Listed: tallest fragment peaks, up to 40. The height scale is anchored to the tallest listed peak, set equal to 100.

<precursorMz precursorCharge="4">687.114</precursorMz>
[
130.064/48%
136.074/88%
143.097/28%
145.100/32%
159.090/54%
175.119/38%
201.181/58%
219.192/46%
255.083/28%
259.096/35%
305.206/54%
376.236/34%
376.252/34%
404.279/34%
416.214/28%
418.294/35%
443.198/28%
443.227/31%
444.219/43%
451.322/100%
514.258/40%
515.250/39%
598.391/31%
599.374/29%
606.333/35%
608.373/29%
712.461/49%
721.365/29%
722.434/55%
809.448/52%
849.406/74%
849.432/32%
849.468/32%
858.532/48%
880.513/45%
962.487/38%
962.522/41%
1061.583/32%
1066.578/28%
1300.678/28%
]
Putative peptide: [+304.2054]-ATEDQLVTPWSFSVASGYTLLR
Conf.: very high
Runners-up: nothing close
Calculated mass: 2744.4328 Da | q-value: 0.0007 | Residues the ladder does not order: T2-E3, T8-W10, S11-F12, S13-A15, G17-L21
Fragment assignments: 136.07 = imm(Y) | 159.09 = imm(W) | 175.12 = y1 | 376.25 = b1 | 606.33 = b3 | 721.37 = b4 | 722.43 = y6 | 809.45 = y7 | 849.43 = b5 | 962.52 = b6 | 1061.58 = b7 | 1066.58 = y10 | 1300.68 = y12

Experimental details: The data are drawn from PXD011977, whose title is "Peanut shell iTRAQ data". Material from Arachis hypogaea was analysed. Recorded for this sample: run type: fraction series; material: shell; extract: high-pH reversed-phase peptide fraction; itraq channels: mixed treatment conditions. Enzymatic digestion was performed using trypsin. Analysis was carried out on TripleTOF 5600.